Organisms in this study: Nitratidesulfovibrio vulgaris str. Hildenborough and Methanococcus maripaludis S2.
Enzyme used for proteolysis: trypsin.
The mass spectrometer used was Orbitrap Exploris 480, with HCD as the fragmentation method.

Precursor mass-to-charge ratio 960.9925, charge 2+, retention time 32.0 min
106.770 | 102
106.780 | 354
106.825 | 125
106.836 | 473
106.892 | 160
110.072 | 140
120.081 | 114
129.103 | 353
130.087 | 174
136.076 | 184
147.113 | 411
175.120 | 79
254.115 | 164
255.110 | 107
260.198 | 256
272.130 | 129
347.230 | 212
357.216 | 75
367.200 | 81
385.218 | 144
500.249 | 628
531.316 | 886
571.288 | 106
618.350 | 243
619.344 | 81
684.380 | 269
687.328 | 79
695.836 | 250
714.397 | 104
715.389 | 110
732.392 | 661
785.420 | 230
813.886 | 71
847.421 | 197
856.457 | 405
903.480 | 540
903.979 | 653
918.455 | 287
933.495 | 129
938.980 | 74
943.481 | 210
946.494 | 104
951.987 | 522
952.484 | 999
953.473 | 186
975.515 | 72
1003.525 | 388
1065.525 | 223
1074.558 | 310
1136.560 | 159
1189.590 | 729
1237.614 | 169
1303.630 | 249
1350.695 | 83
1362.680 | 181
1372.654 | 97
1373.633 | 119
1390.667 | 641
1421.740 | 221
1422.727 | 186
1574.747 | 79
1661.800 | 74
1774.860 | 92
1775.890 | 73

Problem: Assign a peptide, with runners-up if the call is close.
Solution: DRLDALTAFADNSPSSLK
Conf.: 99%

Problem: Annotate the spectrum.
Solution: 952.484 -> parent-NH3^2, 531.316 -> y(5), 1189.590 -> b(11), 732.392 -> y(7), 903.979 -> y(17)^2+i, 1390.667 -> b(13), 500.249 -> b(4), 903.480 -> y(17)^2, 951.987 -> parent-H2O^2, 147.113 -> y(1), 856.457 -> b(8), 1003.525 -> b(9), 129.103 -> y(1)-H2O, 1074.558 -> b(10), 918.455 -> y(9), 260.198 -> y(2), 695.836 -> b(13)^2, 1303.630 -> b(12), 618.350 -> y(6), 785.420 -> b(7), 1065.525 -> y(10), 1421.740 -> y(14), 347.230 -> y(3), 847.421 -> y(8), 1362.680 -> a(13), 130.087 -> y(1)-NH3, 1237.614 -> y(12), 1136.560 -> y(11), 385.218 -> b(3), 1373.633 -> b(13)-NH3, 120.081 -> F immonium, 255.110 -> b(2)-NH3, 571.288 -> b(5), 1372.654 -> b(13)-H2O, 1774.860 -> b(17), 1350.695 -> y(13), 1574.747 -> b(15), 687.328 -> b(13)-NH3^2, 357.216 -> ALTA internal, 1661.800 -> b(16)